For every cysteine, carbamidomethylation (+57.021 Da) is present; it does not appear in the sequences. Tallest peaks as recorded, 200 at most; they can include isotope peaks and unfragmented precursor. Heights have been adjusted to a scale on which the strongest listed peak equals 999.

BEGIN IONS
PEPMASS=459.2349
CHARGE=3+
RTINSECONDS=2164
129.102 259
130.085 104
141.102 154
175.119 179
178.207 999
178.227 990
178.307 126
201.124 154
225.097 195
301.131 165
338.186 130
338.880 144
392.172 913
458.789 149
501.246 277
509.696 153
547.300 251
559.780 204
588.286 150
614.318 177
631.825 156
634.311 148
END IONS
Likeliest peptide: LSHYLQK[GG]GCR, probability 0.99
Elemental formula: C58H94N20O17S
Intensity explained: 34%
Source protein: CTP synthase 1 (CTPS1, P17812)
Protein's organism: Homo sapiens
Measured neutral mass: 1374.683 Da
Residues whose order the peaks leave open: L1-S2, G8-C9
Interpreted peaks:
- y1, 175.119
- b2, 201.124
- b3, 338.186
- y3, 392.172
- b4, 501.246
- y8^2+, 588.286
- b5, 614.318
- y4, 634.311

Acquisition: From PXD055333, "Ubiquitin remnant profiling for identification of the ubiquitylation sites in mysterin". The biological material was derived from Homo sapiens. The study maps ubiquitylation sites in the ubiquitin ligase mysterin by ubiquitin remnant (K-ε-GG) profiling. HEK293T cells transiently expressed FLAG-tagged wild-type mysterin or its RING finger, RZ finger, ATPase, or combined mutants, or an empty mock control, each in duplicate. Sample conditions: strain: HEK293T; material: cells; genotype: mysterin wild type overexpression; extract: K-ε-GG ubiquitin remnant peptide enrichment. Proteolytic enzyme: trypsin. Spectra were acquired by HCD fragmentation; the instrument was Orbitrap Fusion Lumos.